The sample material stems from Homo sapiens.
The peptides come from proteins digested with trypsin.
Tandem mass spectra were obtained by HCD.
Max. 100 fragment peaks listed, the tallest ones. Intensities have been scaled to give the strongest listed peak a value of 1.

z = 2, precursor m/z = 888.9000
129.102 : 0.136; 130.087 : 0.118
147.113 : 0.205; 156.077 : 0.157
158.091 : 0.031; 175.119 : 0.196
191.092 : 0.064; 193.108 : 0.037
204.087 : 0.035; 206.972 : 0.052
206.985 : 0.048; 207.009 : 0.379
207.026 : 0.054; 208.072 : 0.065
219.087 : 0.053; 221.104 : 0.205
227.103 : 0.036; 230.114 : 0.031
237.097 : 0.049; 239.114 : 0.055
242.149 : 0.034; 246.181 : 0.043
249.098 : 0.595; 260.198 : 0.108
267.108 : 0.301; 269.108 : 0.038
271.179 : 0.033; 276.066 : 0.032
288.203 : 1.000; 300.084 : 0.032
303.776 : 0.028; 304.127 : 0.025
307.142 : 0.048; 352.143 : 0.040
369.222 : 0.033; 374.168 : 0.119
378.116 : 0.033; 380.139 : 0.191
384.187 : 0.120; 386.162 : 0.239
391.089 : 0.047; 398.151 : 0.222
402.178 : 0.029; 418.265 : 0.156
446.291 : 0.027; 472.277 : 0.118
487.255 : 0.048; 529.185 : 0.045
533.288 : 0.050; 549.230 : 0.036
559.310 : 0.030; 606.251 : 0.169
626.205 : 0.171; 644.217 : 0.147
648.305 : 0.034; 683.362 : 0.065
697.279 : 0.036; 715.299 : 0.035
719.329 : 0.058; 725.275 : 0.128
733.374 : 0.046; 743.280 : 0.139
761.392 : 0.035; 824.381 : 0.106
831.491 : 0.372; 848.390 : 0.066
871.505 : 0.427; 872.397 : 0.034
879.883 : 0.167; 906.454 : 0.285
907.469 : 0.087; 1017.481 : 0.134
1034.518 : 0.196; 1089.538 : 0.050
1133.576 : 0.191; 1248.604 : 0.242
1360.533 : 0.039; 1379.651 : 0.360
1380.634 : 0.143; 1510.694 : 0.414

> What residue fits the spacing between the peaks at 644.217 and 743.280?
Gap 99.063: valine (V), residue mass 99.068.

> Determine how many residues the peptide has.
Its length is 16 residues.

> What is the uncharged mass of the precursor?
A neutral mass of 1775.785 Da follows from (m/z − 1.00728) × 2.

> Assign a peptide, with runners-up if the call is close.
{"[+42.0106]-SHMMDVQGSTQDSAIK": 0.99}

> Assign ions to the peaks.
147.113 -> y1; 260.198 -> y2; 418.265 -> y4; 533.288 -> y5; 906.454 -> y9; 1034.518 -> y10; 1133.576 -> y11; 1248.604 -> y12; 1379.651 -> y13; 1510.694 -> y14; 824.381 -> y15^2; 267.108 -> b2; 398.151 -> b3; 529.185 -> b4; 644.217 -> b5; 743.280 -> b6; 129.102 -> y1-18; 130.087 -> y1-17; 1017.481 -> y10-17; 249.098 -> b2-18; 380.139 -> b3-18; 626.205 -> b5-18; 725.275 -> b6-18; 239.114 -> a2; 879.883 -> precursor-18^2; 230.114 -> internal TQ; 269.108 -> internal HM; 374.168 -> internal QGST; 378.116 -> internal MMD

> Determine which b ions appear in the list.
b2, b3, b4, b5 and b6.